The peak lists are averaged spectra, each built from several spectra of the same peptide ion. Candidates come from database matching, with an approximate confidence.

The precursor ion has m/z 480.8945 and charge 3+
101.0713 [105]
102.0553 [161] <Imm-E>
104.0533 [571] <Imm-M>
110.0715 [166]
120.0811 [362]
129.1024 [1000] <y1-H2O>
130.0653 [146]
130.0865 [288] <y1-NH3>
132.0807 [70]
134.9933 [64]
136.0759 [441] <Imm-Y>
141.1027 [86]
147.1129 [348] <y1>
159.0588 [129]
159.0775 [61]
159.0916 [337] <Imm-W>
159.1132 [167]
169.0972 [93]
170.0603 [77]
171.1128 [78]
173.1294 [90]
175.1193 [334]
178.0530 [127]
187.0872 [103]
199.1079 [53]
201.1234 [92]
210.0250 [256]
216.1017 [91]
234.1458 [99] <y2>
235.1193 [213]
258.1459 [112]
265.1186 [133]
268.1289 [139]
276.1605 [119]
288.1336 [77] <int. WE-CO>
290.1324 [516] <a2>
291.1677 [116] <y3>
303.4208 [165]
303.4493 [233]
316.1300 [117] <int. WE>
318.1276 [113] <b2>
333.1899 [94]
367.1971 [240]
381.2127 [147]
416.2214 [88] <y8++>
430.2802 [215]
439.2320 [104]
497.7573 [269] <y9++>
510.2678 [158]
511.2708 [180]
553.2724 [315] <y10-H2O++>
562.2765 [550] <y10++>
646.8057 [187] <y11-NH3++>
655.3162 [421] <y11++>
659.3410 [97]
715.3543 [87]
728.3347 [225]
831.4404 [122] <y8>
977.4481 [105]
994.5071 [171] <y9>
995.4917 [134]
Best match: MWEYNNRGVGSK
Match probability: 99%
Theoretical neutral mass: 1439.6616 Da | Source protein: Putative acyl-CoA thioester hydrolase YbhC (ybhC, P46130) | Protein positions: 409-420 | Species: Escherichia coli

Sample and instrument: Sample: Escherichia coli. Fragmented by HCD.